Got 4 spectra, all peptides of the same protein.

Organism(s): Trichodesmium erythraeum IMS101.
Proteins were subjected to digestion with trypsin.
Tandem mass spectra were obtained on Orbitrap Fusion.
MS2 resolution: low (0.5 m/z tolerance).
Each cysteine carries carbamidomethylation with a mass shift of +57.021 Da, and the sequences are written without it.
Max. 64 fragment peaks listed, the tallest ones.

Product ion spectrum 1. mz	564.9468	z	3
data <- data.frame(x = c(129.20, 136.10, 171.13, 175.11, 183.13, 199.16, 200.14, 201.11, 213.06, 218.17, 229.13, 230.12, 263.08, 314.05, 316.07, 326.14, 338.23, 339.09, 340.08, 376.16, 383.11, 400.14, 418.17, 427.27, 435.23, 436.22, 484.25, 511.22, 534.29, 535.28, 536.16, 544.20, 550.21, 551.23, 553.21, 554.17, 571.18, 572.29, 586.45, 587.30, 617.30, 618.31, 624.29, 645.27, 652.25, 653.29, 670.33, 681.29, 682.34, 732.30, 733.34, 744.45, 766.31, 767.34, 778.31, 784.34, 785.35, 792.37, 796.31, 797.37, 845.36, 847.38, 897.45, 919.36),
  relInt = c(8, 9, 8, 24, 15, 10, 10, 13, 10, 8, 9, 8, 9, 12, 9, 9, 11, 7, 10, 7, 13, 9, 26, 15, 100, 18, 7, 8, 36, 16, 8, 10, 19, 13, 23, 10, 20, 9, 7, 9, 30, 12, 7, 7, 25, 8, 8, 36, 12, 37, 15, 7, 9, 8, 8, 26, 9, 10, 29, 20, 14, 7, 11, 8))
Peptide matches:
- TPDLGSVNLDM[+15.9949]VPYR | 0.99
Assigned peaks:
ion	m/z
Imm-Y	136.10
a2	171.13
y1	175.11
b2	199.16
y3²⁺	218.17
b3	314.05
y2	338.23
y3-NH3	418.17
b4	427.27
y3	435.23
y3 M+1	436.22
b5	484.25
y4	534.29
y4 M+1	535.28
b6	571.18
b6 M+1	572.29
b7-H2O	652.25
b7-H2O M+1	653.29
b7	670.33
y5	681.29
y5 M+1	682.34
b8-H2O	766.31
y6-H2O	778.31
b8	784.34
b8 M+1	785.35
y6	796.31
b9	897.45

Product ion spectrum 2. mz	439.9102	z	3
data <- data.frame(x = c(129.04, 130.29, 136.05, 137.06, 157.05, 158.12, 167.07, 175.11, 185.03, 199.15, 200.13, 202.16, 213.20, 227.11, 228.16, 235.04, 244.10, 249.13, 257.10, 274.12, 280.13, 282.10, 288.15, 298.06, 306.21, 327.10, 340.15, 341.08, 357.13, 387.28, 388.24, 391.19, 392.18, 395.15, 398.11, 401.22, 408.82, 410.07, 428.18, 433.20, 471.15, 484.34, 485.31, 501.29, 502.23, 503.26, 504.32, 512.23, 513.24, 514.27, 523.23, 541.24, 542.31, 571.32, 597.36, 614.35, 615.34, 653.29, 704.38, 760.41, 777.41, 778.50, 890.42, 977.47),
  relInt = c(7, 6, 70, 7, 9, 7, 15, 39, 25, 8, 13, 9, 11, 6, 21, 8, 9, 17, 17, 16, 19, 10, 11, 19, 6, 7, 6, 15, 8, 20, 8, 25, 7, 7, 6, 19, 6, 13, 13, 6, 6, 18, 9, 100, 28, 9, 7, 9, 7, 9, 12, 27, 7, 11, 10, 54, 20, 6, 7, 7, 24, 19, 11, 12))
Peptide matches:
- AGDPSLYLNLVR | 0.99
Assigned peaks:
ion	m/z
b2	129.04
Imm-Y	136.05
y1-H2O	157.05
y1	175.11
b3	244.10
y2-NH3	257.10
y2	274.12
b4	341.08
y3	387.28
b5-H2O	410.07
b5	428.18
y4	501.29
y4 M+1	502.23
b6-H2O or b10²⁺	523.23
b6	541.24
b6 M+1	542.31
y5-NH3	597.36
y5	614.35
y5 M+1	615.34
b7	704.38
y6-NH3	760.41
y6	777.41
y7	890.42
y8	977.47

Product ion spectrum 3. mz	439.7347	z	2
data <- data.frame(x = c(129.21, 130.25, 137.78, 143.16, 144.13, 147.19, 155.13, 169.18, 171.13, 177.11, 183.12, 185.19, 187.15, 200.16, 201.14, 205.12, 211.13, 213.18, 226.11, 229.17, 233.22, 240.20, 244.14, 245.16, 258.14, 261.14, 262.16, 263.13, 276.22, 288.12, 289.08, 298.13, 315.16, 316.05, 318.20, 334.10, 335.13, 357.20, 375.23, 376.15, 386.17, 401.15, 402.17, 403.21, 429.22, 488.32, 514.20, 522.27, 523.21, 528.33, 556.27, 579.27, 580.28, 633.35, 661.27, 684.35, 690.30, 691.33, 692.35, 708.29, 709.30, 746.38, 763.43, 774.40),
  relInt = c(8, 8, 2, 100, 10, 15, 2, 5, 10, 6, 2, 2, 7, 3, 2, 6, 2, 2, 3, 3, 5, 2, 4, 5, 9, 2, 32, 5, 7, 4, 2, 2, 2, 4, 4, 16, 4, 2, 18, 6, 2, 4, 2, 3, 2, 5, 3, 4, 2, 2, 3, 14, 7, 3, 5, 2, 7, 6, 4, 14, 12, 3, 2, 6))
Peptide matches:
- GIEGFIDK | 0.99
Assigned peaks:
ion	m/z
y1-H2O	129.21
a2	143.16
y1	147.19
b2	171.13
y2-H2O	244.14
y2-NH3	245.16
y2	262.16
y3	375.23
y3 M+1	376.15
y4	522.27
y5	579.27
y6	708.29

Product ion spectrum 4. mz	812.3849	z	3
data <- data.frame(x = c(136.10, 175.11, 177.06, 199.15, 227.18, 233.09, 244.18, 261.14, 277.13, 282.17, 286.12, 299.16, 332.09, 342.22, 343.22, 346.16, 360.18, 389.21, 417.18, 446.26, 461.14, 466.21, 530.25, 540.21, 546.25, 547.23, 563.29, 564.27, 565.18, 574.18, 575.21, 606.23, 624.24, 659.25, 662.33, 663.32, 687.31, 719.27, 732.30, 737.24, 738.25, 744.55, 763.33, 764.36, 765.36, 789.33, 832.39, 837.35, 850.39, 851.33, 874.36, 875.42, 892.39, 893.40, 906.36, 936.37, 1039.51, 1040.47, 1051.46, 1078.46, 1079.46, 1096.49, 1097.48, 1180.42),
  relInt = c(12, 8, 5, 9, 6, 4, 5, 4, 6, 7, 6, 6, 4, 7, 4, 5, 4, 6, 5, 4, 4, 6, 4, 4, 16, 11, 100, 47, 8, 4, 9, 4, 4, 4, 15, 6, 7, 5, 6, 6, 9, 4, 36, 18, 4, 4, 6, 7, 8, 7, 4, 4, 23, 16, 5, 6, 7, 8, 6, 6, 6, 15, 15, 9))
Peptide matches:
- LLDSEEYLDNFGFETVPYQR | 0.99
Assigned peaks:
ion	m/z
Imm-Y	136.10
y1	175.11
a2	199.15
b2	227.18
y4²⁺	282.17
y2-NH3	286.12
b3	342.22
y3	466.21
a5	530.25
b5-H2O	540.21
y4-NH3	546.25
y4	563.29
y4 M+1	564.27
y5	662.33
y5 M+1	663.32
b6	687.31
y6	763.33
y6 M+1	764.36
b7-H2O	832.39
b7	850.39
y7	892.39
y7 M+1	893.40
y8	1039.51
b9	1078.46
y9	1096.49

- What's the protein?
  Phycobilisome linker polypeptide (Tery_3909, Q10XT2).

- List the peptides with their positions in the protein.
  GIEGFIDK (135-142), LLDSEEYLDNFGFETVPYQR (143-162), AGDPSLYLNLVR (214-225), TPDLGSVNLDMVPYR (236-250).

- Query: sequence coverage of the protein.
  Covered residues: 55/252 (22%).